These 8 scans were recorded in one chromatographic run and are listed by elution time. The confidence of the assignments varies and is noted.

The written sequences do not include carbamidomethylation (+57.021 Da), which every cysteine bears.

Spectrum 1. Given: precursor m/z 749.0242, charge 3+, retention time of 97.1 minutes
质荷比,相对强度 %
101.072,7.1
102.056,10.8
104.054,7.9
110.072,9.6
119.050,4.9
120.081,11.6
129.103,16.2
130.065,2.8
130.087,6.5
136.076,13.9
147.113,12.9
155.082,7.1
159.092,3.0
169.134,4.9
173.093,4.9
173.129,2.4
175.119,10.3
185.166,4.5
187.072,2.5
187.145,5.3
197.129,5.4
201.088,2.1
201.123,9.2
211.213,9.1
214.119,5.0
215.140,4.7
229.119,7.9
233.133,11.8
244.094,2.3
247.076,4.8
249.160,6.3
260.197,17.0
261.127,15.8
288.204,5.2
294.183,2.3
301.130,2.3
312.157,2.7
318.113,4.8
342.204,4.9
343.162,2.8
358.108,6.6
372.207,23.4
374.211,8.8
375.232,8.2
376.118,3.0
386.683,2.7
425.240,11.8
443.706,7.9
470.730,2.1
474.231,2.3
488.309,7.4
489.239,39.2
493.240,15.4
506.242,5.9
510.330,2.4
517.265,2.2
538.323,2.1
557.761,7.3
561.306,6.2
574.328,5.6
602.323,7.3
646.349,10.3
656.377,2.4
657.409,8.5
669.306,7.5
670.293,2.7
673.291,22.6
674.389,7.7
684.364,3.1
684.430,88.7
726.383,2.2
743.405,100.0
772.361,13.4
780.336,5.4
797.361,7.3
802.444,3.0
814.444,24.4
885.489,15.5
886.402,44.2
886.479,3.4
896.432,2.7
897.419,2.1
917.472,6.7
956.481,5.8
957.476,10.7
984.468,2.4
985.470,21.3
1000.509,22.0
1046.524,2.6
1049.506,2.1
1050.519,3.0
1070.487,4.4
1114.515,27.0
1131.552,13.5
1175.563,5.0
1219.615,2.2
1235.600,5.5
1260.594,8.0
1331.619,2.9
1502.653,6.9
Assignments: 175.119 -> y1 +R | 375.232 -> y3 +LS | 646.349 -> y6 +GVD | 743.405 -> y7 +P | 372.207 -> y7²⁺ | 814.444 -> y8 +A | 885.489 -> y9 +A | 1000.509 -> y10 +D | 1131.552 -> y11 +M | 1260.594 -> y12 +E | 673.291 -> b7 | 772.361 -> b8 +V | 386.683 -> b8²⁺ | 886.402 -> b9 +N | 443.706 -> b9²⁺ | 985.470 -> b10 +V | 493.240 -> b10²⁺ | 1114.515 -> b11 +E | 557.761 -> b11²⁺ | 1502.653 -> b15 | 726.383 -> y7-NH3 | 957.476 -> a10 | 155.082 -> int. PG | 173.129 -> int. LS-CO | 187.072 -> int. GQ[Deamidated] | 201.123 -> int. LS | 214.119 -> int. VN | 229.119 -> int. VE | 247.076 -> int. MD | 318.113 -> int. MDA | 343.162 -> int. NVE | 358.108 -> int. EMD-H2O | 376.118 -> int. EMD | 102.056 -> imm E | 104.054 -> imm M
Peptide call: RGQ[Deamidated]TGGDVNVEMDAAPGVDLSR
Match confidence: firm

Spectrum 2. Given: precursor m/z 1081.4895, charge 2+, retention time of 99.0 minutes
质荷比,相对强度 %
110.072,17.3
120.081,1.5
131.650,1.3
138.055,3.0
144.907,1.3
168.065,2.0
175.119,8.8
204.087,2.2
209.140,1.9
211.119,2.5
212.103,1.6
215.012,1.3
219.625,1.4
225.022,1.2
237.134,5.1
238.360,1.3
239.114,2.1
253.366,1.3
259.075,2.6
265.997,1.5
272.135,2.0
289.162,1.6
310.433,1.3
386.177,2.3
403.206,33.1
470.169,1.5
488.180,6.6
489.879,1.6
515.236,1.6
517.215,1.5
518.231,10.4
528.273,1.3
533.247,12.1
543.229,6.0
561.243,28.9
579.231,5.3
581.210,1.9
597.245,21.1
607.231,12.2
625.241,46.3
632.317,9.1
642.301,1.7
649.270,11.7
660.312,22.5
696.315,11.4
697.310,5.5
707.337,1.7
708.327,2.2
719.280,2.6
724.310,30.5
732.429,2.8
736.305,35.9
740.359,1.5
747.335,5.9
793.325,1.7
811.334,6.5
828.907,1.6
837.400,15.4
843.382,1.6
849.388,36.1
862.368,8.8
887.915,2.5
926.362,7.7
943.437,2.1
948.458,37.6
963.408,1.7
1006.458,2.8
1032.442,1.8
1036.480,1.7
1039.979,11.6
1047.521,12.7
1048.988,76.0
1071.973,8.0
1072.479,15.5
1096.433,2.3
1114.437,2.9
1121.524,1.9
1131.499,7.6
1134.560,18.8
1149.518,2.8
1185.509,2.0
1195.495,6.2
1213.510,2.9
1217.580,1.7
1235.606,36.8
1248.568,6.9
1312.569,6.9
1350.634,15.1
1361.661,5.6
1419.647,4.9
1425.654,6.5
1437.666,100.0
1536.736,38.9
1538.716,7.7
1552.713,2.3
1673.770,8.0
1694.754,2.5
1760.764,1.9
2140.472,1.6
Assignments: 175.119 -> y1 +R | 289.162 -> y2 +N | 403.206 -> y3 +N | 518.231 -> y4 +D | 649.270 -> y5 +M | 736.305 -> y6 +S | 849.388 -> y7 +L | 948.458 -> y8 +V | 1047.521 -> y9 +V | 1134.560 -> y10 +S | 1235.606 -> y11 +T | 1350.634 -> y12 +D | 1437.666 -> y13 +S | 272.135 -> y2-NH3 | 386.177 -> y3-NH3 | 719.280 -> y6-NH3 | 1419.647 -> y13-H2O | 1072.479 -> parent-H2O²⁺ | 110.072 -> imm H
Peptide call: [Acetyl]-QMQSHASDTSVVLSMDNNR
Match confidence: firm

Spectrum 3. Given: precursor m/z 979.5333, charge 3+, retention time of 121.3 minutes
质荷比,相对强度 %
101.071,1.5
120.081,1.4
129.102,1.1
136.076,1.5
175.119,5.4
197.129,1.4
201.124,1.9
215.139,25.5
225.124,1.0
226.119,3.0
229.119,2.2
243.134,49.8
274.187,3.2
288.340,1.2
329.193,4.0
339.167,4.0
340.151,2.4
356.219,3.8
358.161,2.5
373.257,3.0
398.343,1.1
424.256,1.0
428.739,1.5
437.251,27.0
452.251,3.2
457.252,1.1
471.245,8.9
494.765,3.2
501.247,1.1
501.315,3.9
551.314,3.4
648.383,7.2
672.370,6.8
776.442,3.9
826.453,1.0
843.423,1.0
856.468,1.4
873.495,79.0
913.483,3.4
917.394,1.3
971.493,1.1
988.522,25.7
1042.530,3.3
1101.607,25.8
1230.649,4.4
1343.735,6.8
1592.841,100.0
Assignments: 175.119 -> y1 +R | 274.187 -> y2 +V | 373.257 -> y3 +V | 501.315 -> y4 +Q | 648.383 -> y5 +F | 776.442 -> y6 +Q | 873.495 -> y7 +P | 437.251 -> y7²⁺ | 988.522 -> y8 +D | 494.765 -> y8²⁺ | 1101.607 -> y9 +I | 1230.649 -> y10 +E | 1343.735 -> y11 +I | 672.370 -> y11²⁺ | 358.161 -> b3 +Q[Deamidated]EV | 856.468 -> y7-NH3 | 428.739 -> y7-NH3²⁺ | 971.493 -> y8-NH3 | 340.151 -> b3-H2O | 197.129 -> int. TI-H2O | 201.124 -> int. VT | 215.139 -> int. TI | 225.124 -> int. IE-H2O | 226.119 -> int. PQ | 229.119 -> int. EV | 243.134 -> int. IE | 356.219 -> int. IEI | 471.245 -> int. IEID | 501.247 -> int. PQFQ | 101.071 -> imm Q | 120.081 -> imm F
Peptide call: Q[Deamidated]EVTINQNLLTPLKIEIDPQFQVVR
Match confidence: tentative
Other contenders: QEVTINQN[Deamidated]LLTPLKIEIDPQFQVVR - speculative; QEVTIN[Deamidated]QNLLTPLKIEIDPQFQVVR - speculative; QEVTINQ[Deamidated]NLLTPLKIEIDPQFQVVR - speculative
These differ only in where the modification sits.

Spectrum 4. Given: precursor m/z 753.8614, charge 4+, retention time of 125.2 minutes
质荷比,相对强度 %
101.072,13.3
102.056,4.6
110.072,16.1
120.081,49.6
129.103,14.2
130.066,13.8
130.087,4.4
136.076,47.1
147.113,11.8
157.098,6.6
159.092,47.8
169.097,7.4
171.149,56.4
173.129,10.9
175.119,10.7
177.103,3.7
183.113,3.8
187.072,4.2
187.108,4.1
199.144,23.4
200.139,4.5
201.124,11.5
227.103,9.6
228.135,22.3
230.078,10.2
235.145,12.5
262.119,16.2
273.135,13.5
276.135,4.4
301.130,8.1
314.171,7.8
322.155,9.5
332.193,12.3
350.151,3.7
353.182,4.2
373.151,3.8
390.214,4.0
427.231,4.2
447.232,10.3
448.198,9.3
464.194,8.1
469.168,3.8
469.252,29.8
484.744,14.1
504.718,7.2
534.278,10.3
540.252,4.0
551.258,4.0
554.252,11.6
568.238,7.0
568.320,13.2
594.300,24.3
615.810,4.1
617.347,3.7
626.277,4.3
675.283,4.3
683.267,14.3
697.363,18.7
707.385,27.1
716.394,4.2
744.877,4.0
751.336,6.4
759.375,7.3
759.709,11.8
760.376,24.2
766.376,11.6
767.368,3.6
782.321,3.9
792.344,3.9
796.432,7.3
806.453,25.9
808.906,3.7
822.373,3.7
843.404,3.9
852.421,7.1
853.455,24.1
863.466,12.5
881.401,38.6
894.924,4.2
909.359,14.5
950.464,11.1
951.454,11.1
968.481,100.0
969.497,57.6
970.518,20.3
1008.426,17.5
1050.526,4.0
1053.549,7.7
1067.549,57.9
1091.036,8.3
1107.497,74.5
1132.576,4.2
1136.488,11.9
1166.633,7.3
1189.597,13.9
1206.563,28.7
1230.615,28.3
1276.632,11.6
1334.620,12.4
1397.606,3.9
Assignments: 147.113 -> y1 +K | 332.193 -> y3 +NA | 469.252 -> y4 +H | 568.320 -> y5 +V | 697.363 -> y6 +E | 796.432 -> y7 +V | 853.455 -> y8 +G | 427.231 -> y8²⁺ | 968.481 -> y9 +D | 484.744 -> y9²⁺ | 1067.549 -> y10 +V | 534.278 -> y10²⁺ | 1230.615 -> y11 +Y | 615.810 -> y11²⁺ | 199.144 -> b2 +VV | 314.171 -> b3 +D | 766.376 -> b7 | 881.401 -> b8 +D | 1107.497 -> b10 +PE | 554.252 -> b10²⁺ | 1206.563 -> b11 +V | 1334.620 -> b12 +Q | 129.103 -> y1-H2O | 130.087 -> y1-NH3 | 200.139 -> y2-H2O | 201.124 -> y2-NH3 | 950.464 -> y9-H2O | 951.454 -> y9-NH3 | 1050.526 -> y10-NH3 | 894.924 -> y15-NH3²⁺ | 171.149 -> a2 | 157.098 -> int. GV | 169.097 -> int. VS-H2O | 187.108 -> int. VS | 227.103 -> int. PE | 228.135 -> int. VQ | 262.119 -> int. FN | 273.135 -> int. NW-CO | 276.135 -> int. QF | 301.130 -> int. NW | 322.155 -> int. WY-CO | 350.151 -> int. WY | 448.198 -> int. FNW | 464.194 -> int. NWY | 469.168 -> int. SHED | 101.072 -> imm Q | 102.056 -> imm E | 110.072 -> imm H | 120.081 -> imm F | 136.076 -> imm Y | 159.092 -> imm W
Peptide call: VVDVSHEDPEVQFNWYVDGVEVHNAK with an M+1 precursor
Match confidence: good

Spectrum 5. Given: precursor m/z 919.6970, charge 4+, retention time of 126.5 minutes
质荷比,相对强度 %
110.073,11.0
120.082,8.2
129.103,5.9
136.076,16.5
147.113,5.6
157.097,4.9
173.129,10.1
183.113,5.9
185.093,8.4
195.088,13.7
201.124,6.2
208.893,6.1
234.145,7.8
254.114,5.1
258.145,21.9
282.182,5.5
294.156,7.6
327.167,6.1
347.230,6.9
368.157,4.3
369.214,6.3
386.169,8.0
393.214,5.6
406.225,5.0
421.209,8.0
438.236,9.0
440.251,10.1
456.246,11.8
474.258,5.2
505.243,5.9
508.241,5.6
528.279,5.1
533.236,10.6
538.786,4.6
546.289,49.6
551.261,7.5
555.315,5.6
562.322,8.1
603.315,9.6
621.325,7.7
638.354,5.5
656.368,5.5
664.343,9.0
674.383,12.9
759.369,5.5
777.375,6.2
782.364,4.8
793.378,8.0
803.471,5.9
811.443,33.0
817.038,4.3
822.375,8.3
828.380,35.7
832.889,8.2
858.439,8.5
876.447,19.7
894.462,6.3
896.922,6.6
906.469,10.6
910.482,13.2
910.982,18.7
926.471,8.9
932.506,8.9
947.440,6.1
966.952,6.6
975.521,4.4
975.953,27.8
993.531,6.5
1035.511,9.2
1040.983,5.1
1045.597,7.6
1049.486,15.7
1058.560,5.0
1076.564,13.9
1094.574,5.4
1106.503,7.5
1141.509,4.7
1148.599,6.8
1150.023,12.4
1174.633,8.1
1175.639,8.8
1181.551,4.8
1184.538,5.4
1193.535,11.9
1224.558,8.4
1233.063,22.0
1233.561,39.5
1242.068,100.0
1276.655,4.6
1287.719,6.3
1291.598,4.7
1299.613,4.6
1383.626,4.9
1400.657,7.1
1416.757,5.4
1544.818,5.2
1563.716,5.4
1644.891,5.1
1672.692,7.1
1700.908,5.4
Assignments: 147.113 -> y1 +K | 546.289 -> y5 | 674.383 -> y6 +K | 811.443 -> y7 +H | 406.225 -> y7²⁺ | 926.471 -> y8 +D | 1299.613 -> y11 +CNV | 1400.657 -> y12 +T | 1563.716 -> y13 +Y | 782.364 -> y13²⁺ | 832.889 -> y14²⁺ +T | 896.922 -> y15²⁺ +Q | 947.440 -> y16²⁺ +T | 975.953 -> y17²⁺ +G | 1049.486 -> y18²⁺ +F | 1106.503 -> y19²⁺ +N | 1150.023 -> y20²⁺ +S | 1193.535 -> y21²⁺ +S | 1242.068 -> y22²⁺ +P | 828.380 -> y22³⁺ | 1291.598 -> y23²⁺ +V | 258.145 -> b3 +SGL | 421.209 -> b4 +Y | 508.241 -> b5 +S | 621.325 -> b6 +L | 894.462 -> b9 +SSV | 993.531 -> b10 +V | 1094.574 -> b11 +T | 129.103 -> y1-H2O | 528.279 -> y5-H2O | 656.368 -> y6-H2O | 1383.626 -> y12-NH3 | 966.952 -> y17-H2O²⁺ | 1040.983 -> y18-NH3²⁺ | 1141.509 -> y20-NH3²⁺ | 1184.538 -> y21-H2O²⁺ | 1233.063 -> y22-H2O²⁺ | 1233.561 -> y22-NH3²⁺ | 603.315 -> b6-H2O | 777.375 -> b8-H2O | 876.447 -> b9-H2O | 975.521 -> b10-H2O | 1076.564 -> b11-H2O | 1175.639 -> b12-H2O | 393.214 -> a4 | 157.097 -> int. PS-CO | 173.129 -> int. SL-CO | 183.113 -> int. SL-H2O | 185.093 -> int. PS | 201.124 -> int. SL | 386.169 -> int. PSSN | 533.236 -> int. PSSNF | 110.073 -> imm H | 120.082 -> imm F | 136.076 -> imm Y
Peptide call: SGLYSLSSVVTVPSSNFGTQTYTCNVDHKPSNTK
Match confidence: firm

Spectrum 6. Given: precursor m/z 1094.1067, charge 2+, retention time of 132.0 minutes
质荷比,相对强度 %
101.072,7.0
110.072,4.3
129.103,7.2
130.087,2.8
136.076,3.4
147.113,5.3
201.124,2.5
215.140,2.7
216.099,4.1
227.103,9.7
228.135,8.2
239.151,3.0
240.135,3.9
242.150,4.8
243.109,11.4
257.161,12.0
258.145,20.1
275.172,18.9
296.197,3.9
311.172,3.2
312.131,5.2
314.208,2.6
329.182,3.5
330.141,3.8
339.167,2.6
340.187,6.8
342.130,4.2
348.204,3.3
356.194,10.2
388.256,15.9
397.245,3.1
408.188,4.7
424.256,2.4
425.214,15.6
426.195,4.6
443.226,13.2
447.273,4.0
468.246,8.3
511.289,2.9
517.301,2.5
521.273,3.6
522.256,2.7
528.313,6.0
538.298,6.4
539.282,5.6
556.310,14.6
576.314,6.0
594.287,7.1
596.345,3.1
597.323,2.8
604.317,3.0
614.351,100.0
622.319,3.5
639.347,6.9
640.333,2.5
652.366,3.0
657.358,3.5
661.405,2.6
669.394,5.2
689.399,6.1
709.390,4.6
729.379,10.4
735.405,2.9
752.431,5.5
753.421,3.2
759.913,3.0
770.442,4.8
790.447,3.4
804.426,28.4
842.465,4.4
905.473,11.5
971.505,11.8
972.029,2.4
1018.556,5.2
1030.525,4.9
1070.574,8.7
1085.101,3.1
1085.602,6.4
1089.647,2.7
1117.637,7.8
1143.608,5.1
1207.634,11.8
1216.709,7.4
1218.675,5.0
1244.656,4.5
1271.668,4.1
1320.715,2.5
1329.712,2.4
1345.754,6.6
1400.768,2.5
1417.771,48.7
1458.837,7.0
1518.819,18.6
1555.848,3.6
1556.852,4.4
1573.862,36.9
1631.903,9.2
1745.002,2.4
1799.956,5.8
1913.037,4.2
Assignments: 147.113 -> y1 +K | 275.172 -> y2 +Q | 388.256 -> y3 +I | 517.301 -> y4 +E | 614.351 -> y5 +P | 729.379 -> y6 +D | 842.465 -> y7 +I | 971.505 -> y8 +E | 1070.574 -> y9 +V | 1207.634 -> y10 +H | 604.317 -> y10²⁺ | 1320.715 -> y11 +L | 1417.771 -> y12 +P | 709.390 -> y12²⁺ | 1518.819 -> y13 +T | 759.913 -> y13²⁺ | 1631.903 -> y14 +L | 1745.002 -> y15 +L | 228.135 -> b2 +IN | 356.194 -> b3 +Q | 443.226 -> b4 +S | 556.310 -> b5 +L | 669.394 -> b6 +L | 770.442 -> b7 +T | 1117.637 -> b10 +PLH | 1216.709 -> b11 +V | 1345.754 -> b12 +E | 1458.837 -> b13 +I | 1573.862 -> b14 +D | 1799.956 -> b16 +PE | 1913.037 -> b17 +I | 129.103 -> y1-H2O | 130.087 -> y1-NH3 | 257.161 -> y2-H2O | 258.145 -> y2-NH3 | 596.345 -> y5-H2O | 597.323 -> y5-NH3 | 972.029 -> y17-NH3²⁺ | 339.167 -> b3-NH3 | 425.214 -> b4-H2O | 426.195 -> b4-NH3 | 538.298 -> b5-H2O | 539.282 -> b5-NH3 | 652.366 -> b6-NH3 | 752.431 -> b7-H2O | 753.421 -> b7-NH3 | 1555.848 -> b14-H2O | 528.313 -> a5 | 1089.647 -> a10 | 1085.101 -> parent-H2O²⁺ | 1085.602 -> parent-NH3²⁺ | 201.124 -> int. SL | 215.140 -> int. LT | 216.099 -> int. QS | 227.103 -> int. PE | 242.150 -> int. IQ | 243.109 -> int. NQ | 296.197 -> int. SLL-H2O | 311.172 -> int. QSL-H2O | 312.131 -> int. NQS-H2O | 314.208 -> int. SLL | 329.182 -> int. QSL | 330.141 -> int. NQS | 340.187 -> int. PEI | 342.130 -> int. DPE | 348.204 -> int. PLH | 447.273 -> int. PLHV | 468.246 -> int. PEIQ | 576.314 -> int. PLHVE | 689.399 -> int. PLHVEI | 101.072 -> imm Q | 110.072 -> imm H | 1556.852 -> b14-H2O M+1
Peptide call: INQSLLTPLHVEIDPEIQK
Match confidence: firm

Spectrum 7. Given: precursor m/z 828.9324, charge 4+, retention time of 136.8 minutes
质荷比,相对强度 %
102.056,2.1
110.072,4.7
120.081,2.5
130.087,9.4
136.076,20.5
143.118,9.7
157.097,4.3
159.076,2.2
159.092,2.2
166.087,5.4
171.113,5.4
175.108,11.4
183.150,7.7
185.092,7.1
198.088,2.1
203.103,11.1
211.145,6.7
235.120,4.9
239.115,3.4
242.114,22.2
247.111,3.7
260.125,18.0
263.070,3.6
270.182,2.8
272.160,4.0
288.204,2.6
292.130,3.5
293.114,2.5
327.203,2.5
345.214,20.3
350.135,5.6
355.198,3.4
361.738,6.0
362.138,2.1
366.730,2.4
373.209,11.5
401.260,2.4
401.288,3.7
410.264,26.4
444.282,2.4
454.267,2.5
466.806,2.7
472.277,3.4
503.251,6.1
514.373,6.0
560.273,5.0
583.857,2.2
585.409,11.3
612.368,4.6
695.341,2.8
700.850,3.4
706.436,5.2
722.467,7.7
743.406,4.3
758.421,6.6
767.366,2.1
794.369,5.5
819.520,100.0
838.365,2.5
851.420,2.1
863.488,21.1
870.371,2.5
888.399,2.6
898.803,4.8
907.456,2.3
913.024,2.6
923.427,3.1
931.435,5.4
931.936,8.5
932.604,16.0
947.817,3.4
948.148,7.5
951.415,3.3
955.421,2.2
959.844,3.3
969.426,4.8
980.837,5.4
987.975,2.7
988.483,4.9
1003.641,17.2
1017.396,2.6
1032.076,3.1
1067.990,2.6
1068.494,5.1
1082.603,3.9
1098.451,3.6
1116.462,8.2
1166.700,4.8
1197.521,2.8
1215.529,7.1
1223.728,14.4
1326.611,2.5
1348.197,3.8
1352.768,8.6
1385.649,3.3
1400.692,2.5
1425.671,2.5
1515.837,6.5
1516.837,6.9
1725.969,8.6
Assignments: 288.204 -> y2 +RL | 401.288 -> y3 +L | 514.373 -> y4 +I | 585.409 -> y5 +A | 722.467 -> y6 +H | 361.738 -> y6²⁺ | 819.520 -> y7 +P | 410.264 -> y7²⁺ | 932.604 -> y8 +L | 466.806 -> y8²⁺ | 1003.641 -> y9 +A | 1166.700 -> y10 +Y | 583.857 -> y10²⁺ | 1223.728 -> y11 +G | 612.368 -> y11²⁺ | 1352.768 -> y12 +E | 1515.837 -> y13 +Y | 758.421 -> y13²⁺ | 1725.969 -> y15 +PI | 863.488 -> y15²⁺ | 913.024 -> y16²⁺ +V | 1032.076 -> y18²⁺ +HT | 1082.603 -> y19²⁺ +T | 898.803 -> y25³⁺ | 947.817 -> y26³⁺ +M[Oxidation] | 980.837 -> y27³⁺ +V | 203.103 -> b2 +TT | 260.125 -> b3 +G | 373.209 -> b4 +I | 472.277 -> b5 +V | 794.369 -> b16²⁺ | 185.092 -> b2-H2O | 242.114 -> b3-H2O | 355.198 -> b4-H2O | 454.267 -> b5-H2O | 175.108 -> a2 | 345.214 -> a4 | 444.282 -> a5 | 143.118 -> int. GI-CO | 157.097 -> int. GV | 159.076 -> int. TG | 171.113 -> int. GI | 183.150 -> int. PI-CO | 211.145 -> int. PI | 235.120 -> int. PH | 239.115 -> int. TH | 247.111 -> int. VM[Oxidation] | 263.070 -> int. M[Oxidation]D | 270.182 -> int. GIV | 272.160 -> int. TGI | 292.130 -> int. GYA | 293.114 -> int. YE | 350.135 -> int. YEG | 362.138 -> int. VM[Oxidation]D | 503.251 -> int. PIYE | 560.273 -> int. PIYEG | 102.056 -> imm E | 110.072 -> imm H | 136.076 -> imm Y | 948.148 -> y26³⁺ M+1 | 1516.837 -> y13 M+1
Peptide call: TTGIVM[Oxidation]DSGDGVTHTVPIYEGYALPHAILRL
Match confidence: firm

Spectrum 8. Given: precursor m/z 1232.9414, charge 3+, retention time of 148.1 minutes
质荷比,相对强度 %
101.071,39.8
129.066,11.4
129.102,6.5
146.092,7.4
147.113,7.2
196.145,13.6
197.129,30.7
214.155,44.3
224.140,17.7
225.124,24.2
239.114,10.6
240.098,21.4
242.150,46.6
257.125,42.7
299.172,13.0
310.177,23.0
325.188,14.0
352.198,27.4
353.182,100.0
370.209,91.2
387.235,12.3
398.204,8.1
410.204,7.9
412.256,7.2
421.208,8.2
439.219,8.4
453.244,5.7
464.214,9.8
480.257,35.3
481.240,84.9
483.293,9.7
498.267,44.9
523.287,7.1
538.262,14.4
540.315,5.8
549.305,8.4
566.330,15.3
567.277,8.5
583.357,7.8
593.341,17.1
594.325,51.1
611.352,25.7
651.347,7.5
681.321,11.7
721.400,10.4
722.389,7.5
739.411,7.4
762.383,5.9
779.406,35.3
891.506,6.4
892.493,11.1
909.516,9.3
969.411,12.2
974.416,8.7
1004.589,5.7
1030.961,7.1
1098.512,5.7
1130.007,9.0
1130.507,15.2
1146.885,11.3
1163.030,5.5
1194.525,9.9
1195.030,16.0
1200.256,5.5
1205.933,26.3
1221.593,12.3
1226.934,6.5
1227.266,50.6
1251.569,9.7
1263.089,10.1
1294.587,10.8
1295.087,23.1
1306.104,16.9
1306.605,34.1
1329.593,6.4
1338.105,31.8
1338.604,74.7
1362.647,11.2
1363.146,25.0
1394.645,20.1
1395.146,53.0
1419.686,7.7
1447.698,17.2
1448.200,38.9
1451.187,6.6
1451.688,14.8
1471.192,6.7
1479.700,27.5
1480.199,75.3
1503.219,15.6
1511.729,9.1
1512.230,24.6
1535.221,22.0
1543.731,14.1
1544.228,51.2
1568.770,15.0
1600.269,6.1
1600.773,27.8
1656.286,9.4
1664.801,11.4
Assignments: 147.113 -> y1 +K | 310.177 -> y2 +Y | 439.219 -> y3 +E | 567.277 -> y4 +Q | 681.321 -> y5 +N | 969.411 -> y7 +CQ | 1130.007 -> y18²⁺ | 1194.525 -> y19²⁺ +E | 1294.587 -> y21²⁺ +SI | 1338.105 -> y22²⁺ +S | 1394.645 -> y23²⁺ +I | 1451.187 -> y24²⁺ +L | 1479.700 -> y25²⁺ +G | 1543.731 -> y26²⁺ +Q | 1600.269 -> y27²⁺ +I | 242.150 -> b2 +QL | 370.209 -> b3 +Q | 498.267 -> b4 +Q | 611.352 -> b5 +I | 739.411 -> b6 +Q | 909.516 -> b8 +GL | 129.102 -> y1-H2O | 421.208 -> y3-H2O | 1306.104 -> y22-CH4SO²⁺ | 1329.593 -> y22-NH3²⁺ | 1362.647 -> y23-CH4SO²⁺ | 1447.698 -> y25-CH4SO²⁺ | 1471.192 -> y25-NH3²⁺ | 1511.729 -> y26-CH4SO²⁺ | 1535.221 -> y26-NH3²⁺ | 224.140 -> b2-H2O | 225.124 -> b2-NH3 | 352.198 -> b3-H2O | 353.182 -> b3-NH3 | 480.257 -> b4-H2O | 481.240 -> b4-NH3 | 593.341 -> b5-H2O | 594.325 -> b5-NH3 | 721.400 -> b6-H2O | 722.389 -> b6-NH3 | 779.406 -> b7-NH3 | 891.506 -> b8-H2O | 892.493 -> b8-NH3 | 1004.589 -> b9-H2O | 101.071 -> a1 | 214.155 -> a2 | 583.357 -> a5 | 1226.934 -> parent-H2O³⁺ | 1227.266 -> parent-NH3³⁺ | 257.125 -> int. QQ | 299.172 -> int. IQG | 412.256 -> int. IQGL | 483.293 -> int. LQQI | 1130.507 -> y18²⁺ M+1 | 1195.030 -> y19²⁺ M+1 | 1295.087 -> y21²⁺ M+1 | 1306.605 -> y22-CH4SO²⁺ M+1 | 1338.604 -> y22²⁺ M+1 | 1363.146 -> y23-CH4SO²⁺ M+1 | 1395.146 -> y23²⁺ M+1 | 1448.200 -> y25-CH4SO²⁺ M+1 | 1451.688 -> y24²⁺ M+1 | 1480.199 -> y25²⁺ M+1 | 1512.230 -> y26-CH4SO²⁺ M+1
Peptide call: QLQQIQGLISSIEAQLSELRSEM[Oxidation]ECQNQEYK
Match confidence: firm

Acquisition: The material is from Homo sapiens. Sample details: material: stimulated saliva; extract: LysC and trypsin digest; method: nano-LC C18 reversed phase, Q Exactive HF, top12 DDA HCD. Fragmented by HCD.